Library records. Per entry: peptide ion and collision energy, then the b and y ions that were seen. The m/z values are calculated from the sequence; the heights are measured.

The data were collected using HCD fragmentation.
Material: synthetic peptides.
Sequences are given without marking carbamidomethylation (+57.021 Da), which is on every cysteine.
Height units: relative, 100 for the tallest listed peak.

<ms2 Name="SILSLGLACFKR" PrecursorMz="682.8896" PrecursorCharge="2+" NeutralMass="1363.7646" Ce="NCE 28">
<mz_values>175.119 201.123 303.214 314.207 401.239 426.231 450.282 482.773 514.324 526.289 571.345 582.832 610.313 639.374 681.350 794.434 851.456 964.540 1051.572 1164.656</mz_values>
<intensity_values>9 48 2 18 17 4 4 11 2 30 4 67 15 4 31 17 100 28 54 25</intensity_values>
<label>"y1" "b2" "y2" "b3" "b4" "y7^2" "y3" "y8^2" "b5" "y9^2" "b6" "y10^2" "y4" "y11^2" "y5" "y6" "y7" "y8" "y9" "y10"</label>
</ms2>

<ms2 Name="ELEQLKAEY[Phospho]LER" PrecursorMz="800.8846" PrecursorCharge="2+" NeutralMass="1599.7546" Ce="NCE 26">
<mz_values>175.119 243.134 372.177 494.729 500.235 551.271 613.319 615.300 660.275 679.821 736.363 789.318 812.451 860.355 941.494 988.450 1101.534 1426.650</mz_values>
<intensity_values>28 9 6 4 20 5 25 29 22 51 36 21 6 100 13 78 30 6</intensity_values>
<label>"y1" "b2" "b3" "y7^2" "b4" "y8^2" "b5" "y9^2" "y4" "y10^2" "y11^2" "y5" "b7" "y6" "b8" "y7" "y8" "b11"</label>
</ms2>

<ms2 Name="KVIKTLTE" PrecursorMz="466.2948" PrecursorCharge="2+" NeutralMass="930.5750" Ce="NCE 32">
<mz_values>148.060 228.171 249.108 341.255 362.192 392.768 463.240 469.350 570.397 591.335 683.481 704.419 784.529 803.487</mz_values>
<intensity_values>57 16 98 30 5 7 11 9 9 48 14 100 9 45</intensity_values>
<label>"y1" "b2" "y2" "b3" "y3" "b7^2" "y4" "b4" "b5" "y5" "b6" "y6" "b7" "y7"</label>
</ms2>

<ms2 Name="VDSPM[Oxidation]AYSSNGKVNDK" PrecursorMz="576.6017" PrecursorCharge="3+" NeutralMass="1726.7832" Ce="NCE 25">
<mz_values>147.113 215.103 302.135 376.183 431.225 474.741 475.251 556.273 591.791 617.260 665.309 713.835 757.351 814.865 948.474 1111.538 1182.575</mz_values>
<intensity_values>3 37 17 3 3 4 4 10 17 1 16 99 100 77 5 5 1</intensity_values>
<label>"y1" "b2" "b3" "y3" "y8^2" "y9^2" "y4" "y10^2" "y11^2" "b6" "y12^2" "y13^2" "y14^2" "y15^2" "y9" "y10" "y11"</label>
</ms2>

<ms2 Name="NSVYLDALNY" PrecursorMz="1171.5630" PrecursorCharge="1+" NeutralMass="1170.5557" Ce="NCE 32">
<mz_values>202.082 296.124 301.151 464.214 692.325 763.362</mz_values>
<intensity_values>24 13 100 35 18 16</intensity_values>
<label>"b2" "y2" "b3" "b4" "b6" "b7"</label>
</ms2>

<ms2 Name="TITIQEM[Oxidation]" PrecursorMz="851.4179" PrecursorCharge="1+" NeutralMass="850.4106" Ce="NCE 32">
<mz_values>166.053 215.139 295.096 316.187 423.154 429.271 536.238 557.329 637.286 686.372</mz_values>
<intensity_values>79 93 44 100 52 14 21 5 9 9</intensity_values>
<label>"y1" "b2" "y2" "b3" "y3" "b4" "y4" "b5" "y5" "b6"</label>
</ms2>

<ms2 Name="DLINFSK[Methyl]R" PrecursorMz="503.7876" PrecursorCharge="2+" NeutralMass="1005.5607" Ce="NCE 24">
<mz_values>175.119 229.118 333.190 342.202 389.732 404.262 446.274 456.245 551.330 603.314 665.373 778.457</mz_values>
<intensity_values>13 32 14 8 47 9 100 4 14 4 49 31</intensity_values>
<label>"y1" "b2" "y5^2" "b3" "y6^2" "y3" "y7^2" "b4" "y4" "b5" "y5" "y6"</label>
</ms2>

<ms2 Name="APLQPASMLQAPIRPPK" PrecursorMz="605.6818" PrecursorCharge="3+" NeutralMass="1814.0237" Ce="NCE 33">
<mz_values>147.113 169.097 171.113 244.166 249.163 282.181 341.218 354.232 389.750 410.240 497.319 507.293 578.330 610.404 665.362 703.403 707.456 767.432 778.493 796.402 906.552 909.486 1019.636 1037.545 1237.708</mz_values>
<intensity_values>25 24 7 5 10 10 11 28 3 15 5 3 4 9 14 33 100 4 40 36 28 13 10 5 3</intensity_values>
<label>"y1" "b2" "y3^2" "y2" "y4^2" "b3" "y3" "y6^2" "y7^2" "b4" "y4" "b5" "b6" "y5" "b7" "y13^2" "y6" "y14^2" "y7" "b8" "y8" "b9" "y9" "b10" "y11"</label>
</ms2>

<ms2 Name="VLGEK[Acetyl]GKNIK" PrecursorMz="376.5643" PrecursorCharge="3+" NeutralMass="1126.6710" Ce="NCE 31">
<mz_values>147.113 213.160 260.197 365.235 374.240 429.756 434.748 458.267 502.335 514.809 559.356 729.462 858.504 915.526</mz_values>
<intensity_values>43 10 11 57 20 12 3 100 9 37 71 49 6 22</intensity_values>
<label>"y1" "b2" "y2" "y6^2" "y3" "y7^2" "b8^2" "y8^2" "y4" "y9^2" "y5" "y6" "y7" "y8"</label>
</ms2>

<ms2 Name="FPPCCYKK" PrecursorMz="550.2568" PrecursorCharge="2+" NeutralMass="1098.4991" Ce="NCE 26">
<mz_values>147.113 245.128 428.196 476.723 598.302 758.332 825.306 855.385 952.438 953.401</mz_values>
<intensity_values>6 25 16 88 1 3 3 100 4 5</intensity_values>
<label>"y1" "b2" "y6^2" "y7^2" "y4" "y5" "b6" "y6" "y7" "b7"</label>
</ms2>

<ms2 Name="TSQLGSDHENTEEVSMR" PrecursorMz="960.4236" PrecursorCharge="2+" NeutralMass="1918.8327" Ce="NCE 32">
<mz_values>175.119 189.087 306.159 317.146 393.191 430.230 492.260 616.272 621.302 673.786 717.302 745.812 750.345 802.354 826.369 851.393 866.384 909.900 955.412 965.436 1069.454 1094.478 1231.537 1346.564 1428.587 1433.596 1490.618 1527.656 1603.702</mz_values>
<intensity_values>31 12 12 44 56 19 44 38 31 6 12 75 19 100 19 31 25 31 19 81 6 75 88 38 19 31 100 12 31</intensity_values>
<label>"y1" "b2" "y2" "b3" "y3" "b4" "y4" "y10^2" "y5" "y11^2" "y12^2" "y13^2" "y6" "y14^2" "b8" "y7" "y15^2" "y16^2" "b9" "y8" "b10" "y9" "y10" "y11" "b13" "y12" "y13" "b14" "y14"</label>
</ms2>

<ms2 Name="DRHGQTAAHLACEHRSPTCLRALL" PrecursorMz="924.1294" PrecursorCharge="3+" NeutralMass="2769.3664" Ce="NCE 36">
<mz_values>272.135 419.202 487.731 544.273 579.792 662.369 724.328 837.396 842.424 870.908 898.967 943.539 974.455 1003.015 1030.571 1038.533 1089.057 1153.086 1158.576 1181.597 1250.126</mz_values>
<intensity_values>42 8 50 17 17 100 8 50 25 17 17 33 17 8 42 17 25 8 17 33 25</intensity_values>
<label>"b2" "b8^2" "b9^2" "b10^2" "b11^2" "y11^2" "b13^2" "b8" "y14^2" "b15^2" "y15^2" "y8" "b9" "y17^2" "y9" "y18^2" "y19^2" "y20^2" "b11" "y21^2" "y22^2"</label>
</ms2>

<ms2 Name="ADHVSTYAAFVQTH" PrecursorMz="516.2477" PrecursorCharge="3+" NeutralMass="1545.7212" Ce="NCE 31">
<mz_values>156.077 187.071 212.103 242.629 257.124 316.164 324.130 385.183 387.674 423.199 458.712 484.251 510.231 611.278 631.320 702.357 773.394 774.342 845.379 916.416 1063.484</mz_values>
<intensity_values>50 5 7 8 70 23 23 46 7 36 5 100 5 26 86 53 19 44 48 36 4</intensity_values>
<label>"y1" "b2" "b4^2" "y4^2" "y2" "y5^2" "b3" "y3" "b7^2" "b4" "b9^2" "y4" "b5" "b6" "y5" "y6" "y7" "b7" "b8" "b9" "b10"</label>
</ms2>